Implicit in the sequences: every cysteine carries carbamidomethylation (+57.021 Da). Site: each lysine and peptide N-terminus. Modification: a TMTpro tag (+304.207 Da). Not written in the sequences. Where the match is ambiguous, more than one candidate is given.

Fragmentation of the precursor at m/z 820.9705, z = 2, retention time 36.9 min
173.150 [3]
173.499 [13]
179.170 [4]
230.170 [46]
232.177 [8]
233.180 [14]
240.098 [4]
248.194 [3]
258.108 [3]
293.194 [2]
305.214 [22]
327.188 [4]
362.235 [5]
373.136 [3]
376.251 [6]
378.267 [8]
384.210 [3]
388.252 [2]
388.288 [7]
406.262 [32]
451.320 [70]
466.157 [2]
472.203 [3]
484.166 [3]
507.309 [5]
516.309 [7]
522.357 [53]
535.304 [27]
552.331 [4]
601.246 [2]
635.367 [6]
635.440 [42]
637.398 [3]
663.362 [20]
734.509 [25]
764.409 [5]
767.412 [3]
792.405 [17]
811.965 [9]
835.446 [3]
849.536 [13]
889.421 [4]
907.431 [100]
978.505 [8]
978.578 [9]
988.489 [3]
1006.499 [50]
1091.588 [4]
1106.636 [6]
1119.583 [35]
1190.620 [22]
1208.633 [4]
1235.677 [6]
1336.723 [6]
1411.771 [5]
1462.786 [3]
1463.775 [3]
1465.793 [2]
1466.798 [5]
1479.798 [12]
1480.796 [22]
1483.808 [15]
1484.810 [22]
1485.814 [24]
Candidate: TEQEDVLAK
Confidence: 0.99
Modified residues: only the fixed ones; Elemental formula: C59[13C]14H123N13[15N]4O24; Precursor mass error: -0.8 ppm; Cleavages seen: 8 of 8; Observed mass: 1639.926 Da; Order not shown by the fragments: none
Labelled peaks:
- b5, 907.43
- y1, 451.32
- y2, 522.36
- b6, 1006.50
- y3, 635.44
- b7, 1119.58
- b1, 406.26
- b2, 535.30
- y4, 734.51
- intact tag, 305.21
- b8, 1190.62
- b3, 663.36
- b4, 792.41
- y5, 849.54
- y6, 978.58
- prec-H2O^2, 811.97
- a6, 978.51
- a1, 378.27
- a3, 635.37
- y7, 1106.64
- y8, 1235.68
- a4, 764.41
- a2, 507.31
- a7, 1091.59
- b5-H2O, 889.42
- int. EQ-H2O, 240.10
- int. QEDV, 472.20
- int. QED, 373.14
- b6-H2O, 988.49
- int. EQ, 258.11

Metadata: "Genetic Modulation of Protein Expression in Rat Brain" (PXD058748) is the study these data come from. Species sampled: Rattus norvegicus. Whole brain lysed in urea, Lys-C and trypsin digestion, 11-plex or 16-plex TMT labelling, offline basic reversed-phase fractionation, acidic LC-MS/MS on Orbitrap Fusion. Enzyme: trypsin. The peptide ions were fragmented by HCD; the mass spectrometer was Orbitrap Fusion.